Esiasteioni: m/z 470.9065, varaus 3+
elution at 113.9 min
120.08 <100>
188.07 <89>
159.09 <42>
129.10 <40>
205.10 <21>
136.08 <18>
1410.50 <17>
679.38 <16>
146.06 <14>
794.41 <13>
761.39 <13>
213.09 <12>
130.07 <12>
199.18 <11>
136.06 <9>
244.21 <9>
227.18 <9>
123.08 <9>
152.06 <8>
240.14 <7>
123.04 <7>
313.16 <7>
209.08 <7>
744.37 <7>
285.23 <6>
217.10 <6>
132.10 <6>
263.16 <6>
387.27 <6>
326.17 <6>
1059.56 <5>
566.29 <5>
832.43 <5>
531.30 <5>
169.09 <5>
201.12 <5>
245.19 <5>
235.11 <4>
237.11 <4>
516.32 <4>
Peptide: KEKYPDLANFW
Match probability: 0.90
Other candidates: none
Modified residues: none | Formula: C68H95N15O18 | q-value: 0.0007 | Source protein: Formin-like protein 3 (FMNL3, Q8IVF7) | Position in protein: 817-827 | Protein's organism: Homo sapiens | Neutral mass: 1409.698 Da | Order not shown by the fragments: K1-D6, L7-N9
Peaks accounted for:
m/z 120.08: imm F
m/z 136.08: imm Y
m/z 159.09: imm W
m/z 205.10: y1
m/z 240.14: b2-H2O
m/z 326.17: int. PDL
m/z 531.30: b4-H2O
m/z 744.37: b6-NH3
m/z 761.39: b6
m/z 1059.56: b9

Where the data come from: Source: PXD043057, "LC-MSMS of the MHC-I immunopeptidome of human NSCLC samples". Species sampled: Homo sapiens. Conditions of this sample: material: lung tumor tissue; clinical group: non-small cell lung carcinoma; extract: MHC class I immunoprecipitation (W6/32), eluted peptides. No enzymatic digestion preceded the measurement of these peptides. Instrument: orbitrap.